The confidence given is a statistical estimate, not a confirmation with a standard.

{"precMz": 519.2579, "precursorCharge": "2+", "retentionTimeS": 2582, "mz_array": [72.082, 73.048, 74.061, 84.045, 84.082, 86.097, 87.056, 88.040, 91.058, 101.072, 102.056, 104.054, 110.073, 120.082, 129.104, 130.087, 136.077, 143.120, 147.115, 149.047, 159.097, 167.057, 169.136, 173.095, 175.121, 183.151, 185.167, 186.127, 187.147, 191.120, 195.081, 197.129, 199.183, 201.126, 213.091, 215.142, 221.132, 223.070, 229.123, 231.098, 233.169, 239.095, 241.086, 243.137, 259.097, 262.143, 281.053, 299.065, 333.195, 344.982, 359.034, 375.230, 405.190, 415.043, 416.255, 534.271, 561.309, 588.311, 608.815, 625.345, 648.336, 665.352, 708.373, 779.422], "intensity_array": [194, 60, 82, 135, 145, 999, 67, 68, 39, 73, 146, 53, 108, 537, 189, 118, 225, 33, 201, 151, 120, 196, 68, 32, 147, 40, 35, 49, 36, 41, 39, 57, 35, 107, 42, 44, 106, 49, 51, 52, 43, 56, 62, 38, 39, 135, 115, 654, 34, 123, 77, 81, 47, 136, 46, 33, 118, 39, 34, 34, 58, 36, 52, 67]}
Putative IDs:
1. EEAFWIDK - 99%
Modifications: none
Molecular formula: C49H68N10O15
Matched intensity: 44%
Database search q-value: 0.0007
Protein: Apoptotic chromatin condensation inducer in the nucleus (ACIN1, Q9UKV3)
Location: 1040-1047
Termini: one end was not made by the enzyme
What each peak is: 84.045 [immonium E-H2O] | 84.082 [immonium K-NH3] | 86.097 [immonium L/I] | 88.040 [immonium D] | 102.056 [a1] | 120.082 [immonium F] | 129.104 [y1-H2O] | 130.087 [y1-NH3] | 147.115 [y1] | 231.098 [a2] | 241.086 [b2-H2O] | 259.097 [b2] | 262.143 [y2] | 375.230 [y3] | 561.309 [y4] | 708.373 [y5] | 779.422 [y6]

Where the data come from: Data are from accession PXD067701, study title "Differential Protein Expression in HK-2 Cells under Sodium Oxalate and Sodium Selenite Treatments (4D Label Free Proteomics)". The sample was taken from Homo sapiens. Sample details: strain: HK-2; material: cells. Peptides were produced with trypsin as the protease. Setup: Q Exactive, HCD.